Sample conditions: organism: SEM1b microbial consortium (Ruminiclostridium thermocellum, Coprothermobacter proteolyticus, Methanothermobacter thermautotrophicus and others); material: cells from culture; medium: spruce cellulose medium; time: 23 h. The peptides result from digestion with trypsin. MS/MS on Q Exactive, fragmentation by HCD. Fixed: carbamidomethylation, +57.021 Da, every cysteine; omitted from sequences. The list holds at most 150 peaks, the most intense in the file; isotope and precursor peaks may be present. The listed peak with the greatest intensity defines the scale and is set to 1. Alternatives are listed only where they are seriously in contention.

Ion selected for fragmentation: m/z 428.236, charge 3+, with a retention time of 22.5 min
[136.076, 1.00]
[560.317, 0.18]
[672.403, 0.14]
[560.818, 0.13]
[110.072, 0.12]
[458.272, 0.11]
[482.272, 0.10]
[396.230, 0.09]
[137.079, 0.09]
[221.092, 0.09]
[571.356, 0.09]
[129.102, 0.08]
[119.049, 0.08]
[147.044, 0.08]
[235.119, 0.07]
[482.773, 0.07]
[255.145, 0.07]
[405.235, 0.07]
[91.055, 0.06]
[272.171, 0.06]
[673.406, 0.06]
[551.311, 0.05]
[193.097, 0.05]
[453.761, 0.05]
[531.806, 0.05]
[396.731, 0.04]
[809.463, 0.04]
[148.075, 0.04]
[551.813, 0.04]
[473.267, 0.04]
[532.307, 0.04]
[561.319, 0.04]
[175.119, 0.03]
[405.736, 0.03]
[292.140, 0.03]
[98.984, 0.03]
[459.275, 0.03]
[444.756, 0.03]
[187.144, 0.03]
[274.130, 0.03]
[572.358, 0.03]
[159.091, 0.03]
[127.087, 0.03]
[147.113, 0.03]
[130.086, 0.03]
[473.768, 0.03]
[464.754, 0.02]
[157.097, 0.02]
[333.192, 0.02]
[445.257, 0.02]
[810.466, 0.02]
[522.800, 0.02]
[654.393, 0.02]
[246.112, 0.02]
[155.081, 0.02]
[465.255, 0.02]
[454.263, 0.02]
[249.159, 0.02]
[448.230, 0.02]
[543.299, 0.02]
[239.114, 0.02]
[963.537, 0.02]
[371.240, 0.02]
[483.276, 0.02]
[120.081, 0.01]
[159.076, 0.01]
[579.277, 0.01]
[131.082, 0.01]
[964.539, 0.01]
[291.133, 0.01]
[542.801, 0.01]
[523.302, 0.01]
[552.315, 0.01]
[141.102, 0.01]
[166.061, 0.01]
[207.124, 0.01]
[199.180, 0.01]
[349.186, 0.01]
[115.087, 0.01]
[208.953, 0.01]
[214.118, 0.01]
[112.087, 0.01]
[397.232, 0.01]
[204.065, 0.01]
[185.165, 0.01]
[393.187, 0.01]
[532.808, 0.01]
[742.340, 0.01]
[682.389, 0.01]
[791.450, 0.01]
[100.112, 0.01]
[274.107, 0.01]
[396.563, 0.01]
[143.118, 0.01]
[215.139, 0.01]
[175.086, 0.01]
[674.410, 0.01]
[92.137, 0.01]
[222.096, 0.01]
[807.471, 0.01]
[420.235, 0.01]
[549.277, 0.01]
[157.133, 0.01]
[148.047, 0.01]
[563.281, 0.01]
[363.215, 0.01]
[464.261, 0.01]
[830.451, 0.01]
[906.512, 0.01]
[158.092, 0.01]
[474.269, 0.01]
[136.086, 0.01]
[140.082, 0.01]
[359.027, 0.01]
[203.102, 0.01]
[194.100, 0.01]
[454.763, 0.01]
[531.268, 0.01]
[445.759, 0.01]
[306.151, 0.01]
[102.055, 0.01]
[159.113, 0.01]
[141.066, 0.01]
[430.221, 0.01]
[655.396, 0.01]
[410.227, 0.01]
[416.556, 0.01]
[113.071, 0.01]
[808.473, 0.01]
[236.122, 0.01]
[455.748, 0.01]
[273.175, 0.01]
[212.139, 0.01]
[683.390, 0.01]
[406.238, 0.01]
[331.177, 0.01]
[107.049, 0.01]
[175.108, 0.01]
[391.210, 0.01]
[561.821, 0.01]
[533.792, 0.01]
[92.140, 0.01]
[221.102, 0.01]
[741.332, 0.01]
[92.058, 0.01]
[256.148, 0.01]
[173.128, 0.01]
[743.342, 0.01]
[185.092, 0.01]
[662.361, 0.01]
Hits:
1. YGVGPHTISVPR (confident, 99%)
PTMs: none; Elemental formula: C58H91N17O16; Theoretical neutral mass: 1281.6830 Da; Matched intensity: 79%; Backbone bonds with an ion: 11 of 11; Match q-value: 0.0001; Organism: Acetivibrio thermocellus; Order not shown by the fragments: none
Identified fragments: 136.076: imm. Y; 560.317: y11^2+; 672.403: y6; 560.818: y11^2+ iso1; 110.072: imm. H; 458.272: y4; 482.272: y9^2+; 396.230: y7-18^2+; 137.079: imm. Y iso1; 221.092: b2; 571.356: y5; 129.102: int. GV-28; 235.119: int. PH; 482.773: y9^2+ iso1; 255.145: y2-17; 405.235: y7^2+; 272.171: y2; 673.406: y6 iso1; 551.311: y11-18^2+; 193.097: a2; 453.761: y8^2+; 531.806: y10^2+; 396.731: y7-18^2+ iso1; 809.463: y7; 551.813: y11-18^2+ iso1; 473.267: y9-18^2+; 532.307: y10^2+ iso1; 561.319: y11^2+ iso2; 175.119: y1; 405.736: y7^2+ iso1; 292.140: int. GPH; 459.275: y4 iso1; 444.756: y8-18^2+; 187.144: int. TI-28; 572.358: y5 iso1; 127.087: int. GP-28; 473.768: y9-18^2+ iso1; 157.097: int. GV; 445.257: y8-18^2+ iso1; 810.466: y7 iso1; 522.800: y10-18^2+; 654.393: y6-18; 155.081: int. GP; 454.263: y8^2+ iso1; 239.114: int. HT; 963.537: y9; 371.240: y3; 483.276: y9^2+ iso2; 964.539: y9 iso1; 523.302: y10-18^2+ iso1; 552.315: y11-18^2+ iso2; 207.124: int. PH-28; 214.118: int. GVG; 112.087: imm. R-17; 397.232: y7-18^2+ iso2; 393.187: int. GPHT; 532.808: y10^2+ iso2; 791.450: y7-18; 215.139: int. TI; 674.410: y6 iso2; 222.096: b2 iso1; 906.512: y8; 158.092: y1-17; 474.269: y9-18^2+ iso2; 194.100: a2 iso1; 454.763: y8^2+ iso2; 445.759: y8-18^2+ iso2; 306.151: b6^2+; 655.396: y6-18 iso1; 236.122: int. PH iso1; 273.175: y2 iso1; 406.238: y7^2+ iso2; 391.210: int. VGPH; 561.821: y11^2+ iso3; 221.102: int. HT-18; 256.148: y2-17 iso1